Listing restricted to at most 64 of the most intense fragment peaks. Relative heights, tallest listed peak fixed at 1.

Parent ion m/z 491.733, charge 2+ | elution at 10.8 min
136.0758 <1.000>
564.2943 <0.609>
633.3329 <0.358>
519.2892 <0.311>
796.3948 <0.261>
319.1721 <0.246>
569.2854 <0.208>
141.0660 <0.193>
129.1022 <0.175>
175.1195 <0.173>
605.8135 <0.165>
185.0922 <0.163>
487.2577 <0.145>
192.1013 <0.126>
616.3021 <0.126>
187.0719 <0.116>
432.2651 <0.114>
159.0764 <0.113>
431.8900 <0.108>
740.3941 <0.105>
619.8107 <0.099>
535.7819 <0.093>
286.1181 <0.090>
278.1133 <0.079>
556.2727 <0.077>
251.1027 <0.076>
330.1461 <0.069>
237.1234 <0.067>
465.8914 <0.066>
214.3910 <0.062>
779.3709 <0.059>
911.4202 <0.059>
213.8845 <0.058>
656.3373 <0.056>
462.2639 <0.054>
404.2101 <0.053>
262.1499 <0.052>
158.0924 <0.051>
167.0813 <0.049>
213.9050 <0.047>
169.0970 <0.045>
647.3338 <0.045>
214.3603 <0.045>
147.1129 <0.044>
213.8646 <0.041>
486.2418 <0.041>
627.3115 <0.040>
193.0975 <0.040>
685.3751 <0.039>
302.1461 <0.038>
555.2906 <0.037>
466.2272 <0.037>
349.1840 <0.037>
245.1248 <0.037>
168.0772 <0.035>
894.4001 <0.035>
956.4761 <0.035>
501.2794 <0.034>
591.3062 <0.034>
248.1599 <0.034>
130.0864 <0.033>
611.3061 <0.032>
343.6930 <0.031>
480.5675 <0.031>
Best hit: ADYNSLGSR
Assignment confidence: almost certain, 99%
Molecular formula: C40H63N13O16
Share of listed intensity explained: 45%
Bond coverage: 7 of 8
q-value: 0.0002
Neutral mass: 981.451 Da
Order not fixed by the main ion series: S5-L6
Fragment annotation:
- Imm-Y, 136.0758
- y6, 633.3329
- y5, 519.2892
- y7, 796.3948
- y3, 319.1721
- y1, 175.1195
- y6-NH3, 616.3021
- b2, 187.0719
- a2, 159.0764
- int(YN), 278.1133
- y7-NH3, 779.3709
- y8, 911.4202
- y2, 262.1499
- y1-NH3, 158.0924
- y3-NH3, 302.1461
- y2-NH3, 245.1248
- y8-NH3, 894.4001
- y5-H2O, 501.2794

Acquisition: Protease for the digest: trypsin. Measured on Q Exactive HF (HCD).